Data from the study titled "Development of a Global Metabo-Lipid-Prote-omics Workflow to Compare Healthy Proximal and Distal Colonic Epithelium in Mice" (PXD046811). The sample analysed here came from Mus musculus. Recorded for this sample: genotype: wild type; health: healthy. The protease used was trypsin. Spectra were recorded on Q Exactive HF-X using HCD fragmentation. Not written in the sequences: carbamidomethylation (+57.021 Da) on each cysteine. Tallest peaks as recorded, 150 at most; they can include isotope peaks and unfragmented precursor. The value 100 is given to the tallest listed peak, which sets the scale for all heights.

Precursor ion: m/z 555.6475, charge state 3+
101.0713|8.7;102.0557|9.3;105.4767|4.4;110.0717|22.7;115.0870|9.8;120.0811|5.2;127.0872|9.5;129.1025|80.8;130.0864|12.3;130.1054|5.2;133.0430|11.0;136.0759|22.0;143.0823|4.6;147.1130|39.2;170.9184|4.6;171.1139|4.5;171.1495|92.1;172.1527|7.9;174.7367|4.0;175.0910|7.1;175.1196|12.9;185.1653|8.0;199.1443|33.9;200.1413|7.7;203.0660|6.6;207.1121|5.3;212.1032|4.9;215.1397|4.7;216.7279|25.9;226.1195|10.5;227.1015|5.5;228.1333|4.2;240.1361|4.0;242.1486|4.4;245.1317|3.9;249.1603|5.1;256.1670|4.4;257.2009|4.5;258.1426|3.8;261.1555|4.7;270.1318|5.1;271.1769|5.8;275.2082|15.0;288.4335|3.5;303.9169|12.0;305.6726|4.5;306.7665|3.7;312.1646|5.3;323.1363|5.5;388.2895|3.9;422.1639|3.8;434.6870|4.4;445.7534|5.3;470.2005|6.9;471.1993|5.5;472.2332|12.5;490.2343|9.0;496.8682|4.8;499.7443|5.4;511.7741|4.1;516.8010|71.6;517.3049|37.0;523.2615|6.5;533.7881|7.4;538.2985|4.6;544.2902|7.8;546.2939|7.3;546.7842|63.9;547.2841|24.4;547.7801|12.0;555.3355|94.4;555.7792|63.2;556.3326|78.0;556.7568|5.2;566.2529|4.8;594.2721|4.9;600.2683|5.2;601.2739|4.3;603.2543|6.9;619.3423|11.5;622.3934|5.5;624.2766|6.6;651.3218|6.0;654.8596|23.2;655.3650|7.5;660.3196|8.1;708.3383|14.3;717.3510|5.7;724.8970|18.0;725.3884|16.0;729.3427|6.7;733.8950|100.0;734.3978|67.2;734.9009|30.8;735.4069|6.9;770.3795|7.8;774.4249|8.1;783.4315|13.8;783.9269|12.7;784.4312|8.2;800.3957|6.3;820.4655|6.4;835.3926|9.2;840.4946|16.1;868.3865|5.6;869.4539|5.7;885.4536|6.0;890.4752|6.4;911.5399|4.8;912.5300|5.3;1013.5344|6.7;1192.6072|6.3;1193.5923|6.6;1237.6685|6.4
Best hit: VVGTAGSDEKVAYLKK [99%]
Intensity explained: 40%; Bonds covered: 9 of 15; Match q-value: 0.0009; Taxon: Mus musculus; Measured neutral mass: 1663.921 Da
Fragment assignments: 102.0557 imm. E | 129.1025 y1-H2O | 130.0864 y1-NH3 | 130.1054 y1-H2O isotope | 136.0759 imm. Y | 147.1130 y1 | 171.1495 a2 | 172.1527 a2 isotope | 199.1443 b2 | 256.1670 b3 | 275.2082 y2 | 388.2895 y3 | 619.3423 y11++ | 622.3934 y5 | 654.8596 y12++ | 655.3650 y12++ isotope | 724.8970 y14-H2O++ | 725.3884 y14-NH3++ | 733.8950 y14++ | 734.3978 y14++ isotope | 734.9009 y14++ 2nd isotope | 735.4069 y14++ 3rd isotope | 774.4249 y15-H2O++ | 783.4315 y15++ | 783.9269 y15++ isotope | 784.4312 y15++ 2nd isotope | 1237.6685 y11